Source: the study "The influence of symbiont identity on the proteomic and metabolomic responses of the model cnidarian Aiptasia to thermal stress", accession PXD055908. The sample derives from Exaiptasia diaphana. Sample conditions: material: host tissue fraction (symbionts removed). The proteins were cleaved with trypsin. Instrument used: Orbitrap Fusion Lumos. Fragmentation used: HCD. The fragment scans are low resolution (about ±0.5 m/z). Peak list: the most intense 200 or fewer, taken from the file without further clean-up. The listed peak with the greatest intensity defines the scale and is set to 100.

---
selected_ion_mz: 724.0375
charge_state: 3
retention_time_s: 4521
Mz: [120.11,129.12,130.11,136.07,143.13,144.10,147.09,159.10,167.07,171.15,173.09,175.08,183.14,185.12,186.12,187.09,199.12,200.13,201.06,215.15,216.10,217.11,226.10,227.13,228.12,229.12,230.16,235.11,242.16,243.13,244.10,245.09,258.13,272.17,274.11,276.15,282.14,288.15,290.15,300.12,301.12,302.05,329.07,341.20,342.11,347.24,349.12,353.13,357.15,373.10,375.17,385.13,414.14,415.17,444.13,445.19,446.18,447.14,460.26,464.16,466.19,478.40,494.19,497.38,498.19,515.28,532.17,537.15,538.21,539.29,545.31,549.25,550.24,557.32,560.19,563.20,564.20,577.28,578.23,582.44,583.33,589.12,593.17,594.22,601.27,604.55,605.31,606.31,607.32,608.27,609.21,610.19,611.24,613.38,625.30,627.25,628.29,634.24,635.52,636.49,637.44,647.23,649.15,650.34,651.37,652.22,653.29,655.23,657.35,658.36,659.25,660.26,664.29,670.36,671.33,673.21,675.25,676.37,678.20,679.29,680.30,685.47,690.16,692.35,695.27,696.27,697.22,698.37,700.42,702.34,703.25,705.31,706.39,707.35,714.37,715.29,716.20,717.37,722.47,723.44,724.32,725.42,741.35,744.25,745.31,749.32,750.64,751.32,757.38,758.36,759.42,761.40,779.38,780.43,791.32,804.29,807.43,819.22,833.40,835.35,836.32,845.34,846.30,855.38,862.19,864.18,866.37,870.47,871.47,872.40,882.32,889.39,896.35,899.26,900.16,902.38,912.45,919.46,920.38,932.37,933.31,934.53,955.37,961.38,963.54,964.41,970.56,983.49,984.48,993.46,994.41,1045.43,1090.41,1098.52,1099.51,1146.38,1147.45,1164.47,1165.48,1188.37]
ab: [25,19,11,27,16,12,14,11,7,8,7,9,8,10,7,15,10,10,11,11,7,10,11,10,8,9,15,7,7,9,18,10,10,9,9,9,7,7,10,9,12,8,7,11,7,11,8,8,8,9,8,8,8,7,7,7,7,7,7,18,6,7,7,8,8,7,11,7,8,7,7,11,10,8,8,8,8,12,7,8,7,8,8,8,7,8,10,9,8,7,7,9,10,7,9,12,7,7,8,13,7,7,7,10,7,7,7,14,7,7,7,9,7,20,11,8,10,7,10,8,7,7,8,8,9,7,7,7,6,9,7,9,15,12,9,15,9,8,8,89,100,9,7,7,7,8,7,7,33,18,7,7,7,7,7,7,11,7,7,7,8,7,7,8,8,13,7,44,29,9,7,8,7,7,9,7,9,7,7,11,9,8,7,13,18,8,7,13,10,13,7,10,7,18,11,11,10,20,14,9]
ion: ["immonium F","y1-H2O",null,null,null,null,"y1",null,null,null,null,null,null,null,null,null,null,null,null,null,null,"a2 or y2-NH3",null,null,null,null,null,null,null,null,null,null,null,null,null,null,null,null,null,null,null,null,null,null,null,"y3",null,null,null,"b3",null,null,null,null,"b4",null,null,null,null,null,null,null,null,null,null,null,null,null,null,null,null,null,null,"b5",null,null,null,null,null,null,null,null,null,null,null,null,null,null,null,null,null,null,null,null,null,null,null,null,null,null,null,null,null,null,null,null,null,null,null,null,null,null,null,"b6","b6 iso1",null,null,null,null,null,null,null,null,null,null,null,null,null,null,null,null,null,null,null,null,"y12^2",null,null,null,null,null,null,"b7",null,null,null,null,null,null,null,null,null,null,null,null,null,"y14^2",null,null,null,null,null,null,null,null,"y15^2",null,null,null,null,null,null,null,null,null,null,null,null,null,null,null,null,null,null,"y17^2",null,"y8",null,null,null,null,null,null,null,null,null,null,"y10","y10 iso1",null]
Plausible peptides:
1. DEQALLAAH[Carbamidomethyl]PPFSFQNLSK, 70%
2. other, 30%
Measured neutral mass: 2169.091 Da